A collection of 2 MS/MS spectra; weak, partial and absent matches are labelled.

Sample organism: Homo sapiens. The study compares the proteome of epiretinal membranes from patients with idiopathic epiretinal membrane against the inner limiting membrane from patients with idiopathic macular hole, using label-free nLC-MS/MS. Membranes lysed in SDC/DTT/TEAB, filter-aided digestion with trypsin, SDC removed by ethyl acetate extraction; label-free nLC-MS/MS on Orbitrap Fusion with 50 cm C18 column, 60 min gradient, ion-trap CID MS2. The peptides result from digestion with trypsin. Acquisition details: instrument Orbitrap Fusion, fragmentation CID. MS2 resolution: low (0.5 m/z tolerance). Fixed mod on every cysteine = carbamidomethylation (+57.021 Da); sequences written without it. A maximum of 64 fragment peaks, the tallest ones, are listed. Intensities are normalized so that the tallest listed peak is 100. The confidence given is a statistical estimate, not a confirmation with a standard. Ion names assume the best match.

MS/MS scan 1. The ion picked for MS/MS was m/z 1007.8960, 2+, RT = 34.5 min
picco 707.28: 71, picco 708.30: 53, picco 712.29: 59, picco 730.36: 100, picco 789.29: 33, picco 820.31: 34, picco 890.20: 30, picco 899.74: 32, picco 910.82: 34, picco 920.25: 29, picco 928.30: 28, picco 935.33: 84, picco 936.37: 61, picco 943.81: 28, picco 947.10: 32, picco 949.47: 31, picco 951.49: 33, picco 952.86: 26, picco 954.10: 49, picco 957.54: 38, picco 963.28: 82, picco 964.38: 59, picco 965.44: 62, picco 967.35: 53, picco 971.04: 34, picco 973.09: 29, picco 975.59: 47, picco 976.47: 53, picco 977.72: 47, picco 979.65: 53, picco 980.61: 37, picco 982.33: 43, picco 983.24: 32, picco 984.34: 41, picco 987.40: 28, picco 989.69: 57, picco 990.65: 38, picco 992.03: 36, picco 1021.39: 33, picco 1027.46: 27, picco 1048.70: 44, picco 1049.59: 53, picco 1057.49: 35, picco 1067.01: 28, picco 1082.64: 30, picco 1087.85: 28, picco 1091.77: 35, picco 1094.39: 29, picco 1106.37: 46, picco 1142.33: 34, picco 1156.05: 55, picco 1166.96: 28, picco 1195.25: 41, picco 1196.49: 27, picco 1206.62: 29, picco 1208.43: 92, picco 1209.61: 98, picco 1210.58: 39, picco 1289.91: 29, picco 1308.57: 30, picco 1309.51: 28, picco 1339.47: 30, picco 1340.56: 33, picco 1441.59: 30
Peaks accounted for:
  707.28 y5
  789.29 b7-H2O
  820.31 y6
  935.33 y7
  936.37 y7 13C
  957.54 y15(2+)
  967.35 b8
  1208.43 y9
  1308.57 b11
  1309.51 b11 13C
  1339.47 y10
Best match: TN(deam)DDQTMCLDINECER
ID confidence: 70%
Other candidates: TNDDQ(deam)TMCLDINECER [20%]
The site of the modification is ambiguous.
Observed mass: 2013.777 Da

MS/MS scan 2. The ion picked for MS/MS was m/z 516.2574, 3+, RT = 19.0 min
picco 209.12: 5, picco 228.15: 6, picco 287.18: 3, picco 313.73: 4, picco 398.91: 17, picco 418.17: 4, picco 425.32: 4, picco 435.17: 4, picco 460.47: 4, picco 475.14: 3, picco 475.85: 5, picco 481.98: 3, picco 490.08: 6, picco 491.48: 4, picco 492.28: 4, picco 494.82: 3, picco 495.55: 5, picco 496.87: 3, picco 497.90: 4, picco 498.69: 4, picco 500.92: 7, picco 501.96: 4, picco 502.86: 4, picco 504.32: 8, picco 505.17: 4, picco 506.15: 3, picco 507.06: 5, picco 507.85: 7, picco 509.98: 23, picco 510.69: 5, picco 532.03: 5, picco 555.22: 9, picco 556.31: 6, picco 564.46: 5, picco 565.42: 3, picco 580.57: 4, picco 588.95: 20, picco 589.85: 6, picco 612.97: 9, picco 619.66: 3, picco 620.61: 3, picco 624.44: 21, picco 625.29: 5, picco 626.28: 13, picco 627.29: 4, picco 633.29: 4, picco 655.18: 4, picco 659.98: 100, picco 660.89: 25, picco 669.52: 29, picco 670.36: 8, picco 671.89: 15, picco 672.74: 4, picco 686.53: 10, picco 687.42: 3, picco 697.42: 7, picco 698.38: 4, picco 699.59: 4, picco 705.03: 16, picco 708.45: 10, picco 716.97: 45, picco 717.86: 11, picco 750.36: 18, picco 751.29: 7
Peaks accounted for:
  209.12 b2
  398.91 y7(2+)
  418.17 y3
  435.17 b4
  509.98 p-H2O(3+)
  555.22 y4
  612.97 y11(2+)
  626.28 y5
  627.29 y5 13C
  669.52 y12(2+)
  686.53 b13(2+)
  697.42 y6
  698.38 y6 13C
  705.03 y13(2+)
  750.36 b7
  751.29 b7 13C
Best match: HALLEADVAAHQDR at M+1
ID confidence: 75%
Other candidates: n/a
Observed mass: 1545.750 Da (M+1 peak)